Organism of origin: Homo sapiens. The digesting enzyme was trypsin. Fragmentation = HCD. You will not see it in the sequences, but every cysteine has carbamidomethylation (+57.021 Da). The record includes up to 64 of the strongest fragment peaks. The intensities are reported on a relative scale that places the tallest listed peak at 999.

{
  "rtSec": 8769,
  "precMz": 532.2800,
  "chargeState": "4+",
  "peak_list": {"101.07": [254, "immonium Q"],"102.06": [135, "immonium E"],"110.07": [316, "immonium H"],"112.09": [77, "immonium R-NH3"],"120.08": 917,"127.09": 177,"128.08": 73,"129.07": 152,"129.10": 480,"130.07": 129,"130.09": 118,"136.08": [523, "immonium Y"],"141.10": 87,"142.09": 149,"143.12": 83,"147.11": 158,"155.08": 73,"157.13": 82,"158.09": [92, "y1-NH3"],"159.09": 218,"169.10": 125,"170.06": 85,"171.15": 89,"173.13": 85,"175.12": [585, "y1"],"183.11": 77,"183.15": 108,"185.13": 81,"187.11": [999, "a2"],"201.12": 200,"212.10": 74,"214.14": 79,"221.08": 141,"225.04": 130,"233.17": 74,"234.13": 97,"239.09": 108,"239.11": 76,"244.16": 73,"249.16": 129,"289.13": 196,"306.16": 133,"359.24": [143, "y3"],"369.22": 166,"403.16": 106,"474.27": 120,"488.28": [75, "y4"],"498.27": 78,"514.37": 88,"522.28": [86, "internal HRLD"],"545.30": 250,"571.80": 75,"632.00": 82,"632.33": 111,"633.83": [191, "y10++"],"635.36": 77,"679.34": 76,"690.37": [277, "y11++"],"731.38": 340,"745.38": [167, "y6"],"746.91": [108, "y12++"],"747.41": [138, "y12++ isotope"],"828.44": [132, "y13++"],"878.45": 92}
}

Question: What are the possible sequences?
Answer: DVQQYILHRLDQEEALR
ID confidence: 99%